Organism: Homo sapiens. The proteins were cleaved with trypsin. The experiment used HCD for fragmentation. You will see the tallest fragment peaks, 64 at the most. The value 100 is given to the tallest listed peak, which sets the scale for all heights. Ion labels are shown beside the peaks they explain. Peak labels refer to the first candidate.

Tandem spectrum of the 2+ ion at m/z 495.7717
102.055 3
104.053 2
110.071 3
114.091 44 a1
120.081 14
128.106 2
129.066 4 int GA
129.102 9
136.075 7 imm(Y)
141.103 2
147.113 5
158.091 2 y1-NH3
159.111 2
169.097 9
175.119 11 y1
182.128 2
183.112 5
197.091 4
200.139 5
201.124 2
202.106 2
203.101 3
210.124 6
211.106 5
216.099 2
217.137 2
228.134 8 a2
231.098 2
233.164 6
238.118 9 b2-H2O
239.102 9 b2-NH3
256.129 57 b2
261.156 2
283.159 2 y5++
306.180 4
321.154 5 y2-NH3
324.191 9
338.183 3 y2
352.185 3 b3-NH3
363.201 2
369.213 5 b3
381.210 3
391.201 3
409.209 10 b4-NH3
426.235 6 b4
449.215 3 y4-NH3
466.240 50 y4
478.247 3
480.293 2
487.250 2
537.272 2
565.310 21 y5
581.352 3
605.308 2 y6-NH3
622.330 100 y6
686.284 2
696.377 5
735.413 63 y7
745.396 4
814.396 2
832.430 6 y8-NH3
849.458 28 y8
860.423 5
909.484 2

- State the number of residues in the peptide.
  It has 9 residues.

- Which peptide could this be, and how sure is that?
  [Acetyl]-VNLGVGAYR
Estimated probability: 0.99

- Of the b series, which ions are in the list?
  b2, b3 and b4.

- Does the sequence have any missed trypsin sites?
  Zero missed sites.